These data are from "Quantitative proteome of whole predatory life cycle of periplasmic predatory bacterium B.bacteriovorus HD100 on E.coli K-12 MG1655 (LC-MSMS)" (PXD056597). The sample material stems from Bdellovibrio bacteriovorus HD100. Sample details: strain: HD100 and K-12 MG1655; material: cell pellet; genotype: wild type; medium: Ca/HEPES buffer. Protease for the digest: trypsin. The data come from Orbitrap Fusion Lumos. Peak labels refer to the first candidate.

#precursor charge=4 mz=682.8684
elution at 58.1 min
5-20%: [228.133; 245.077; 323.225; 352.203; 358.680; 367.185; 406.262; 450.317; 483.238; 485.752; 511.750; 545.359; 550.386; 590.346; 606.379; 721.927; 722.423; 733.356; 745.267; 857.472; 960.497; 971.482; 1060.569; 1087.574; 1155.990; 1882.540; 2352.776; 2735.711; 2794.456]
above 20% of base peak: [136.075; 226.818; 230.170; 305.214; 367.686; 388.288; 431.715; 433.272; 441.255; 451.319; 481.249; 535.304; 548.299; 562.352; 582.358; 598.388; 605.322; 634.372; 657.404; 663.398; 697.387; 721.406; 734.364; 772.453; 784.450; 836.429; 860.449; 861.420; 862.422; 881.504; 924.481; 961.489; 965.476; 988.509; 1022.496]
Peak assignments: 451.319 is y1 +K[TMTpro], 598.388 is y2 +F, 784.450 is y4 +GE, 881.504 is y5 +P, 441.255 is y5 2+, 657.404 is y6 2+ +K[TMTpro], 721.927 is y7 2+ +E, 772.453 is y8 2+ +T, 406.262 is b1 +[TMTpro]-T, 535.304 is b2 +E, 634.372 is b3 +V, 721.406 is b4 +S, 836.429 is b5 +D, 965.476 is b6 +E, 1022.496 is b7 +G, 924.481 is b11 2+, 606.379 is a3, 245.077 is int(DE), 562.352 is int(EK[TMTpro]), 663.398 is int(TEK[TMTpro]), 136.075 is immonium Y, 305.214 is cleaved tag, 722.423 is y7 2+ isotope
Interpretation: [TMTpro]-TEVSDEGYTEK[TMTpro]PGEFK[TMTpro]
Match probability: 99%
Mods: a TMTpro tag on the N-terminus, a TMTpro tag on K11 and a TMTpro tag on K16
Elemental formula: C103[13C]21H193N21[15N]6O40
Calculated mass: 2727.4425 Da
Precursor error: +0.7 ppm
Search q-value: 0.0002
Observed mass: 2727.444 Da